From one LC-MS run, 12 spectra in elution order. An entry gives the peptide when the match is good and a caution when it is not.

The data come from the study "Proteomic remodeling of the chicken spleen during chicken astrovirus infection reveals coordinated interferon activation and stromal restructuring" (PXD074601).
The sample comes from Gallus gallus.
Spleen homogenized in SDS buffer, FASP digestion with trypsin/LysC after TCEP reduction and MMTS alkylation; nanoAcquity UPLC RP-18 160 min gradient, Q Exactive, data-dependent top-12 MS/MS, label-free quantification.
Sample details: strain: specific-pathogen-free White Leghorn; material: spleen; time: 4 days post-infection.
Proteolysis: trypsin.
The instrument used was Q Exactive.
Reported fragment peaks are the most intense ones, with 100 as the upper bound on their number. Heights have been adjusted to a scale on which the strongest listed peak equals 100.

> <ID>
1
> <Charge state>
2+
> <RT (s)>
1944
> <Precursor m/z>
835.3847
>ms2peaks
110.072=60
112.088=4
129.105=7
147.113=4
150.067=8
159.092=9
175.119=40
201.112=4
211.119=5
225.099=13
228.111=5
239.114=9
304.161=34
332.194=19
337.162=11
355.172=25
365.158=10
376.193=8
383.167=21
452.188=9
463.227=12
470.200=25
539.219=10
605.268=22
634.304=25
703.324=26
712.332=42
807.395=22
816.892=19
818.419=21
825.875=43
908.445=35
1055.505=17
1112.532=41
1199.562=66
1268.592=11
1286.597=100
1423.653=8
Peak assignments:
1286.597: y14
1199.562: y13
110.072: imm. H
825.875: prec-H2O^2+
712.332: y15^2+
1112.532: y12
175.119: y1
908.445: y10
355.172: a4
470.200: b5
807.395: y9
383.167: b4
1055.505: y11
225.099: internal HS
463.227: y5
1268.592: y14-H2O
365.158: b4-H2O
539.219: b6-H2O
239.114: internal TH
452.188: b5-H2O
376.193: y4
1423.653: y15
211.119: internal TH-CO
112.088: imm. R-NH3
Best hit: GSTHSSGFTSSGISGGSR with an M+1 precursor
Probability: 99%
Also possible: none
Mods: none; Calculated monoisotopic mass: 1667.7499 Da; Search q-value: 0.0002; Protein: Interferon alpha inducible protein 6 (ISG12(2), Q6IEC5); Observed mass: 1668.755 Da (M+1 peak)

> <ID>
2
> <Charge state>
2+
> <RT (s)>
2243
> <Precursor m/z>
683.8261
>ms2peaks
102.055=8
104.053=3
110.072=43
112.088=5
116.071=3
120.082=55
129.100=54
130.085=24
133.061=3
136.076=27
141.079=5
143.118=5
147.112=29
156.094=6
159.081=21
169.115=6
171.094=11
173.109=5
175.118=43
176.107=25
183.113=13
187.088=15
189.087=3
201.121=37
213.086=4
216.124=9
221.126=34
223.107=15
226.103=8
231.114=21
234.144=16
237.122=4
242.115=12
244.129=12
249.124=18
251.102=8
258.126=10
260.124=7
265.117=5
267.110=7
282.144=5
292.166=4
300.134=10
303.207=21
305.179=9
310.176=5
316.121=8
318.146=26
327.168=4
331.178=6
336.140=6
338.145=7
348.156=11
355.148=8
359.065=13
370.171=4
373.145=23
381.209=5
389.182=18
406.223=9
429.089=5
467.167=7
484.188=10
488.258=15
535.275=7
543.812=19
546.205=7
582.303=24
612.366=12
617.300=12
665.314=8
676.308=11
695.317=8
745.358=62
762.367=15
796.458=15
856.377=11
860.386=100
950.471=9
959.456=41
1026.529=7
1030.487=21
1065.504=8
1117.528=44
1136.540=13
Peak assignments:
860.386: y8
745.358: y7
120.082: imm. F
1117.528: y11
175.118: y1
959.456: y9
221.126: a2
318.146: b3-H2O
1030.487: y10
231.114: b2-H2O
389.182: b4-H2O
249.124: b2
488.258: y4
617.300: y5
242.115: internal TSA-H2O
102.055: imm. E
260.124: internal TSA
112.088: imm. R-NH3
Best hit: FTSAVDGAENAQR with an M+1 precursor
Probability: 99%
Also possible: none
Mods: none; Calculated monoisotopic mass: 1364.6321 Da; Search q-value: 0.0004; Protein: CAP-Gly domain-containing linker protein 1 (CLIP1, O42184); Observed mass: 1365.638 Da (M+1 peak)

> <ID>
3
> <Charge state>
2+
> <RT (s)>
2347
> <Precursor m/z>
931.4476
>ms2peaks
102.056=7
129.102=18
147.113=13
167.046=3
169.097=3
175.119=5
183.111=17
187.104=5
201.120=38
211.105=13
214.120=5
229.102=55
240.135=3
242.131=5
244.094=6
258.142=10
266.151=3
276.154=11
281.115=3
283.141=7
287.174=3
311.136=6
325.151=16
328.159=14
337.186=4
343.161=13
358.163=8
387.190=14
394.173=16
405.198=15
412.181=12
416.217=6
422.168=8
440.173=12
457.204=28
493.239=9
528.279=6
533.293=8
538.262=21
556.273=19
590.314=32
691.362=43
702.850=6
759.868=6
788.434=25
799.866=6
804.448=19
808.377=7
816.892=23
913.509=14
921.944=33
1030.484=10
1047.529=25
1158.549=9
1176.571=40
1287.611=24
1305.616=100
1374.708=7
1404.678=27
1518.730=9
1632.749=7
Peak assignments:
1305.616: y11
691.362: y6
1176.571: y10
921.944: prec-H2O^2+
590.314: y5
457.204: b4
1404.678: y12
1047.529: y9
1287.611: y11-H2O
816.892: y14^2+
538.262: b5-H2O
804.448: y7
556.273: b5
129.102: y1-H2O
325.151: b3-H2O
405.198: y3
387.190: y3-H2O
147.113: y1
211.105: b2-H2O
343.161: b3
440.173: b4-NH3
276.154: y2
258.142: y2-H2O
1518.730: y13
358.163: internal VEE
533.293: y4
808.377: y14-NH3^2+
102.056: a1
702.850: y12^2+
244.094: internal EN
759.868: y13^2+
528.279: a5
416.217: internal TGKE
214.120: internal VN
287.174: internal TGK
Best hit: EVNNVEENEITGKEEK with an M+1 precursor
Probability: 99%
Also possible: none
Mods: none; Calculated monoisotopic mass: 1859.8749 Da; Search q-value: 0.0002; Protein: Caldesmon (CALD1, P12957); Observed mass: 1860.881 Da (M+1 peak)

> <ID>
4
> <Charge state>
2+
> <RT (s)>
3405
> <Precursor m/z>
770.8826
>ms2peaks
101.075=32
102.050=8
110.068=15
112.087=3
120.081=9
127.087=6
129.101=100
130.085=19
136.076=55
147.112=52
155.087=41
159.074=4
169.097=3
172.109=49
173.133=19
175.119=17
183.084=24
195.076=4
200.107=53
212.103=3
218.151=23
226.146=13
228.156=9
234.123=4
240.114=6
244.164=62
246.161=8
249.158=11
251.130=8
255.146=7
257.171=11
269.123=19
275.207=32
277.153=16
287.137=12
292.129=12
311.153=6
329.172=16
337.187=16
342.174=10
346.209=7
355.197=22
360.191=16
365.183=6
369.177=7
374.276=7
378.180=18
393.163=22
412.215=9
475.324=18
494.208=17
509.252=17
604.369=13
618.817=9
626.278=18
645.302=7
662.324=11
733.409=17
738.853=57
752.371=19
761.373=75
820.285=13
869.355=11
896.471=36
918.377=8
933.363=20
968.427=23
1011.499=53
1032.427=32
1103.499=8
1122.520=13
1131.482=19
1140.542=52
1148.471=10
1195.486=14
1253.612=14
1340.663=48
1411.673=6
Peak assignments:
129.101: y1-H2O
761.373: prec-H2O^2+
136.076: imm. Y
1011.499: y8
147.112: y1
1140.542: y9
172.109: a2
1340.663: y11
896.471: y7
275.207: y2
130.085: y1-NH3
269.123: b3-H2O
626.278: b6-H2O
475.324: y4
733.409: y6
1253.612: y10
604.369: y5
1122.520: y9-H2O
287.137: b3
662.324: y11-NH3^2+
1148.471: b10-H2O
918.377: b8-H2O
374.276: y3
Best hit: QASLEDYEETVKK with an M+1 precursor
Probability: 99%
Also possible: none
Mods: none; Calculated monoisotopic mass: 1538.7464 Da; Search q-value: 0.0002; Protein: Alpha-aminoadipic semialdehyde dehydrogenase (ALDH7A1, A0A8V0X4A6); Observed mass: 1539.751 Da (M+1 peak)

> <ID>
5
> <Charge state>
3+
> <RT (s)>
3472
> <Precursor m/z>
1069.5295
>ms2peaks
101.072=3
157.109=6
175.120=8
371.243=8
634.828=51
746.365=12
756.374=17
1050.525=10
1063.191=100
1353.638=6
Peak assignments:
1063.191: prec-H2O^3+
634.828: y12^2+
756.374: y15^2+
746.365: b6
175.120: y1
371.243: y3
157.109: y1-H2O
101.072: imm. Q
Best hit: RPQYSNPPVQGEIVEGADNQGAGEQGRPVR with an M+1 precursor
Probability: 60%
Also possible: none
Observed mass: 3205.567 Da (M+1 peak)

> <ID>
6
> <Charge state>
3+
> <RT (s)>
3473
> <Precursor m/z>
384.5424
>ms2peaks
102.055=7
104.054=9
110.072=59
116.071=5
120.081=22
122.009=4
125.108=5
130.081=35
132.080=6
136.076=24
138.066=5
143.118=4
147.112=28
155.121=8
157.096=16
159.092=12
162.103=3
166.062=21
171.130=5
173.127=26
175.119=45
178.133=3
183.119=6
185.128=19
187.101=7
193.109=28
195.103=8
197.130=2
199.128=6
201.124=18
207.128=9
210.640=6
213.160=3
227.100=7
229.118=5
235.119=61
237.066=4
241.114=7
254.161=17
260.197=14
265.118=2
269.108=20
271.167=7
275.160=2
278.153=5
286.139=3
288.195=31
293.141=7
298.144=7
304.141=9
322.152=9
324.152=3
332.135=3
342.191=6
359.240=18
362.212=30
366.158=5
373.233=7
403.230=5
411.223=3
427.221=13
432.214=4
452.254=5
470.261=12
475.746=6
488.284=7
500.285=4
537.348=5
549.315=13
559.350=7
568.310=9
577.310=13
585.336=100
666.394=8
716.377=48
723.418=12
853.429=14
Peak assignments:
585.336: y5
110.072: imm. H
716.377: y6
175.119: y1
173.127: a2
359.240: y3
201.124: b2
853.429: y7
427.221: y7^2+
322.152: internal SPH
304.141: internal SPH-H2O
104.054: imm. M
568.310: y5-NH3
102.055: imm. E
488.284: y4
475.746: y8^2+
366.158: internal PHM
411.223: internal PEAL
Best hit: LSPHMPEALR with an M+1 precursor
Probability: 99%
Also possible: none
Mods: none; Calculated monoisotopic mass: 1149.5965 Da; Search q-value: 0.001; Protein: Marginal zone B and B1 cell specific protein (MZB1, A0A8V0XSZ9); Observed mass: 1150.605 Da (M+1 peak)

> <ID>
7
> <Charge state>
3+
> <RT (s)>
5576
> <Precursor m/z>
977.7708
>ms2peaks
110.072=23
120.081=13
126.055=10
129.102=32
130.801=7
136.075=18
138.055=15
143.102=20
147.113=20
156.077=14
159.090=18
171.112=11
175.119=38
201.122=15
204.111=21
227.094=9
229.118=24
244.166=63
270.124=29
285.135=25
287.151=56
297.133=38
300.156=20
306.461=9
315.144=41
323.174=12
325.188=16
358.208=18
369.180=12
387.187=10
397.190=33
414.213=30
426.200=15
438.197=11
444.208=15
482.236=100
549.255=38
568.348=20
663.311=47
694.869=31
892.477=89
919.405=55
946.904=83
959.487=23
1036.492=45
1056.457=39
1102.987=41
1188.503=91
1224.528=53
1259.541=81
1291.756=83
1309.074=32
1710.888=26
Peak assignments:
482.236: y4
1188.503: y22^2+
946.904: y16^2+
1259.541: y24^2+
287.151: a2
919.405: y8
315.144: b2
1102.987: y19^2+
1056.457: y9
297.133: b2-H2O
175.119: y1
397.190: b3-NH3
1309.074: y25^2+
414.213: b3
110.072: imm. H
159.090: imm. W
136.075: imm. Y
171.112: internal VA
Best hit: QWVAAGGGPNTPSC[Methylthio]VQLYHHQGN[Deamidated]GSYR
Probability: 90%
Also possible: none
Mods: methylthio (MMTS) blocking on C14 and deamidation on N23; Calculated monoisotopic mass: 2930.2977 Da; Protein: Vasodilator stimulated phosphoprotein (VASP, A0A8V0Y1D6); Observed mass: 2930.291 Da

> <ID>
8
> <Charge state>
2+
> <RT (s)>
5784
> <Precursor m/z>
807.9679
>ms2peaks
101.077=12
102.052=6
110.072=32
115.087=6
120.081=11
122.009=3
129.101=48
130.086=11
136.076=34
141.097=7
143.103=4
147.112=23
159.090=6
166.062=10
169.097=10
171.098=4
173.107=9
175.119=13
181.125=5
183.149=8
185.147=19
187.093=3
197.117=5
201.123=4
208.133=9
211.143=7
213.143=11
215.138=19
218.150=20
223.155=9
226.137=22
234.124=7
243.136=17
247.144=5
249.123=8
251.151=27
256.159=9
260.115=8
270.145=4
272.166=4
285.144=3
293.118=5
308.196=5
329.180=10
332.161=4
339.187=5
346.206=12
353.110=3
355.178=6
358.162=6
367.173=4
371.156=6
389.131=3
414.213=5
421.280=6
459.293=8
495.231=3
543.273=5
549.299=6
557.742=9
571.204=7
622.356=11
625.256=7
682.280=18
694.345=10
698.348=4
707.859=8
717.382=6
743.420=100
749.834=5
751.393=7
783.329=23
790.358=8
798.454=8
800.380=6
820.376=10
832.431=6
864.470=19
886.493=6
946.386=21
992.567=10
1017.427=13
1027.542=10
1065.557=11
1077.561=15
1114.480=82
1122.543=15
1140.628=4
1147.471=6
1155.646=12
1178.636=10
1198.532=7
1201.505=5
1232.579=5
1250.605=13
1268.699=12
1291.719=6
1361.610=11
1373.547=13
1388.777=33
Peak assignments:
743.420: y13^2+
129.101: y1-H2O
136.076: imm. Y
1388.777: y12
147.112: y1
218.150: y2
864.470: y7
346.206: y3
1155.646: b10
1065.557: y9
622.356: y5
130.086: y1-NH3
329.180: y3-NH3
992.567: b9
1178.636: y10
798.454: prec-H2O^2+
459.293: y4
751.393: y6
421.280: internal PPLL
1291.719: y11
308.196: internal PPL
201.123: y2-NH3
Best hit: KPPLLSNLEYIQAK with an M+1 precursor
Probability: 99%
Also possible: none
Mods: none; Calculated monoisotopic mass: 1612.9188 Da; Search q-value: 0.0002; Protein: Poly [ADP-ribose] polymerase 1 (PARP1, P26446); Observed mass: 1613.921 Da (M+1 peak)

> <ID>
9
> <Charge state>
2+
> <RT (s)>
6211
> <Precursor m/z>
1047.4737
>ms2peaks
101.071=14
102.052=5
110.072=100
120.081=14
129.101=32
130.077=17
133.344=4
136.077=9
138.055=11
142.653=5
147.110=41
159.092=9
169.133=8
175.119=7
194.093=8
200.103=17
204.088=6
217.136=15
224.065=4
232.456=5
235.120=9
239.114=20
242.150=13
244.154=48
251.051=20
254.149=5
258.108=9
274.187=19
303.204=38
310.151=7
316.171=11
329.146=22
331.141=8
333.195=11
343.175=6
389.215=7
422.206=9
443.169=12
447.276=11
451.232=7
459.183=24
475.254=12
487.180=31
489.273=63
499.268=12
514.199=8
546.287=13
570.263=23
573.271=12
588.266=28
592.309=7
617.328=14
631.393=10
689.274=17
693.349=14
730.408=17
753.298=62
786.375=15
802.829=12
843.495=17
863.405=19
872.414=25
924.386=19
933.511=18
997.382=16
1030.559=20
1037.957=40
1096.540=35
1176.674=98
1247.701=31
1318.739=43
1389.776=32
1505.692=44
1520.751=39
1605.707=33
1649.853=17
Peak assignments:
110.072: imm. H
489.273: y4
753.298: b12^2+
1505.692: y12
147.110: y1
1037.957: prec-H2O^2+
303.204: y3
1096.540: y9
129.101: y1-H2O
487.180: b4
872.414: y14^2+
459.183: a4
251.051: b2
924.386: b15^2+
863.405: y14-H2O^2+
689.274: b11^2+
997.382: b8
120.081: imm. F
101.071: imm. Q
802.829: b13^2+
159.092: imm. W
343.175: internal VWG
Best hit: TC[Methylthio]VHTFFDHQDQVWGVK with an M+1 precursor
Probability: 99%
Also possible: none
Mods: methylthio (MMTS) blocking on C2; Calculated monoisotopic mass: 2091.9295 Da; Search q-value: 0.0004; Observed mass: 2092.933 Da (M+1 peak)

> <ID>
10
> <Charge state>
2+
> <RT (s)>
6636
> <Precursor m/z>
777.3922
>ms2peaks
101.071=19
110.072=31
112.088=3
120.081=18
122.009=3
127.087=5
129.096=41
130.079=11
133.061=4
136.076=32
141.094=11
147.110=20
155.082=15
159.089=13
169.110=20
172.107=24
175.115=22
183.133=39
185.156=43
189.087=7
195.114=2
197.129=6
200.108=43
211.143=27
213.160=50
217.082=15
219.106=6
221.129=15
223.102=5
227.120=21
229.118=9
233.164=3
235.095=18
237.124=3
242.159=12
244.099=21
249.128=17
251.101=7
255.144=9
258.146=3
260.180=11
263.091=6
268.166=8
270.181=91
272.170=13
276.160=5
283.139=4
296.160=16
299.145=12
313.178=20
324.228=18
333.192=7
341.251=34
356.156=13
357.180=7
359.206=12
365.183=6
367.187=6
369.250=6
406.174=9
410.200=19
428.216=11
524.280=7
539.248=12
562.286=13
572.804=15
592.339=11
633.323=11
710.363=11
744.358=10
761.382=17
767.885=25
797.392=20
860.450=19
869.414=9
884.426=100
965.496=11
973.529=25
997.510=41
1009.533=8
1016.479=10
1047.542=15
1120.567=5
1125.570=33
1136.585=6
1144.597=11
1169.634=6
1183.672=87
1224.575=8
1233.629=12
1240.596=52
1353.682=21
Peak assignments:
884.426: y8
1240.596: y11
997.510: y9
1125.570: y10
767.885: prec-H2O^2+
172.107: a2
1353.682: y12
797.392: y7
101.071: a1
410.200: b4-H2O
120.081: imm. F
296.160: b3-NH3
272.170: y2
539.248: b5-NH3
359.206: y3
428.216: b4
710.363: y6
255.144: y2-NH3
357.180: internal IDQ
112.088: imm. R-NH3
Best hit: QAIDQISSGFFSPR with an M+1 precursor
Probability: 99%
Also possible: none
Mods: none; Calculated monoisotopic mass: 1551.7682 Da; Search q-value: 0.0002; Observed mass: 1552.770 Da (M+1 peak)

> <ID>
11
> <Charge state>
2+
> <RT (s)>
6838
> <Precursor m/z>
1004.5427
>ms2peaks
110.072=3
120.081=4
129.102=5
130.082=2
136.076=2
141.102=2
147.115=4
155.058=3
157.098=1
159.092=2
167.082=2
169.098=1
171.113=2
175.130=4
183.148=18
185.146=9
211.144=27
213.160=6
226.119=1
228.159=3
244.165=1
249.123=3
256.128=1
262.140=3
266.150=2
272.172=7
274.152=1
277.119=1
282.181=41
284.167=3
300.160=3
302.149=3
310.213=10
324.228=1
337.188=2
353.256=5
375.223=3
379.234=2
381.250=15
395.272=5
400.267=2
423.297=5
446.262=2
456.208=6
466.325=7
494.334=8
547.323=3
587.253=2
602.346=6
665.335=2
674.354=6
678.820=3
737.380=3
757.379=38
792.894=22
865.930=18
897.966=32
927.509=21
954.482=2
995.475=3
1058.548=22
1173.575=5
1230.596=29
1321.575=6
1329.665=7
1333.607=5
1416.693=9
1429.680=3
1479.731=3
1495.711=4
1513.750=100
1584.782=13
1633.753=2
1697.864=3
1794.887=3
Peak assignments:
1513.750: y14
282.181: internal PLA
757.379: y14^2+
897.966: y17^2+
1230.596: y11
211.144: internal LP
1058.548: y9
792.894: y15^2+
927.509: y8
183.148: internal LP-CO
1584.782: y15
310.213: b3
1416.693: y13
494.334: b5
272.172: y2
1329.665: y12
213.160: b2
602.346: y5
456.208: internal PSVGD
1173.575: y10
423.297: b4
129.102: internal VG-CO
1697.864: y16
665.335: y12^2+
400.267: y3
587.253: internal PSVGDM
141.102: internal AP-CO
379.234: internal PLAP
324.228: internal LPL
169.098: internal AP
157.098: internal VG
256.128: internal APS
Best hit: VLPLAPSVGDMPVEAMKPR with an M+1 precursor
Probability: 99%
Also possible: none
Mods: none; Calculated monoisotopic mass: 2006.0693 Da; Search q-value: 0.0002; Protein: Invariant chain (Q6R7Z7); Observed mass: 2007.071 Da (M+1 peak)

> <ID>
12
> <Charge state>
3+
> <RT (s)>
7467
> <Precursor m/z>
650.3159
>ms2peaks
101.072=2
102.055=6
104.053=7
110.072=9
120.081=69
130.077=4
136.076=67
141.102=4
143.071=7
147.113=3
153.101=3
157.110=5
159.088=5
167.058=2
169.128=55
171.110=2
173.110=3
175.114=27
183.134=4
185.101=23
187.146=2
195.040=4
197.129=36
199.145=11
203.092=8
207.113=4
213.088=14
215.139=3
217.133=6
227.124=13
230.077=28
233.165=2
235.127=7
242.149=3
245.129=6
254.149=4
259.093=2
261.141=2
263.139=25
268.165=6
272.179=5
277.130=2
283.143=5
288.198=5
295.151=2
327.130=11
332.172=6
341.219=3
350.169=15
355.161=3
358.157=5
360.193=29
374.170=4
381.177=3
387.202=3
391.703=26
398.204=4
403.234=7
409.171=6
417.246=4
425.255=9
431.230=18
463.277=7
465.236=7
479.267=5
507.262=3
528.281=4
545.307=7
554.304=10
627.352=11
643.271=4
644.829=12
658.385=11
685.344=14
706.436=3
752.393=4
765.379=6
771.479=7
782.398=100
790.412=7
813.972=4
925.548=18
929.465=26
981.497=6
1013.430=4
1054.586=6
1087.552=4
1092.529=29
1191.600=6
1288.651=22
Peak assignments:
782.398: y6
120.081: imm. F
136.076: imm. Y
197.129: internal PV
360.193: internal PVY
1092.529: y8
230.077: b2
391.703: y6^2+
929.465: y7
263.139: internal VY
1288.651: y10
431.230: internal PVYA
685.344: y5
644.829: y10^2+
627.352: internal PVYAPV
327.130: b3
554.304: y4
110.072: imm. H
465.236: y7^2+
104.053: imm. M
217.133: internal FP-CO
1191.600: y9
102.055: imm. E
268.165: internal APV
245.129: internal FP
409.171: b4-NH3
528.281: internal PVYAP
643.271: b6-NH3
507.262: internal PVYF
295.151: y2-NH3
Best hit: DNPVYAPVYFPMELHR with an M+1 precursor
Probability: 90%
Also possible: none
Mods: none; Calculated monoisotopic mass: 1946.9349 Da; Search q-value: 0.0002; Protein: Heme oxygenase 1 (HMOX1, P14791); Observed mass: 1947.926 Da (M+1 peak)